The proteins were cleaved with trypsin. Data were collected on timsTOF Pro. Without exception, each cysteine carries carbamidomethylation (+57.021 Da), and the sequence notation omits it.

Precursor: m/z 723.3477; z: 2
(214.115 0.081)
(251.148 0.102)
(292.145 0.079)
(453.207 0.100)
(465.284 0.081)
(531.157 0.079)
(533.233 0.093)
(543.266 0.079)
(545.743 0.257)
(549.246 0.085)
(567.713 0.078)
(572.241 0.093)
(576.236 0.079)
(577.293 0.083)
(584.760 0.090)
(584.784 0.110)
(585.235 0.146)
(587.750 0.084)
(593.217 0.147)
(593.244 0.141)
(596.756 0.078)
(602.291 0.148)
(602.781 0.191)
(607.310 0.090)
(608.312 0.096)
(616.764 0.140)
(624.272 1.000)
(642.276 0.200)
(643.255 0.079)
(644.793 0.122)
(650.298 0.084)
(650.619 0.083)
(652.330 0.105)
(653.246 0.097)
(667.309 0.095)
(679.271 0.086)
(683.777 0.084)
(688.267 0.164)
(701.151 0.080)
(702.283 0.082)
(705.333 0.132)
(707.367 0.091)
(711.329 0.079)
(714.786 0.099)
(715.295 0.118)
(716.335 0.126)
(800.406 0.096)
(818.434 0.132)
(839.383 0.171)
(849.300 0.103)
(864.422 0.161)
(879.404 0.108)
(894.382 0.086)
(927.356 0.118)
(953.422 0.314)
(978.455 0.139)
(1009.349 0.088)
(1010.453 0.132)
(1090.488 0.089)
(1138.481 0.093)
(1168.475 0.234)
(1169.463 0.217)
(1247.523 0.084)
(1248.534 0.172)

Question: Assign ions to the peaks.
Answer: {"y6": 711.329, "y7": 839.383, "y8": 953.422, "y9": 1090.488, "y9++": 545.743, "y10++": 602.291, "b5": 607.310, "b7": 864.422, "b11++": 650.298, "b8-NH3": 1010.453, "b9-NH3++": 549.246}

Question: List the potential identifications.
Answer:
- IELHNQEYSQGK (99%)

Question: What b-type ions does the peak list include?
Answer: b5, b7 and b11.

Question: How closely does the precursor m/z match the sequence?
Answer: Calculated m/z 723.3546 implies an error of -9.5 ppm.

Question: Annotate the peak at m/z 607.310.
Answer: The peak at m/z 607.310 is assigned to b5, which represents the first 5 residues (IELHN), charge 1+.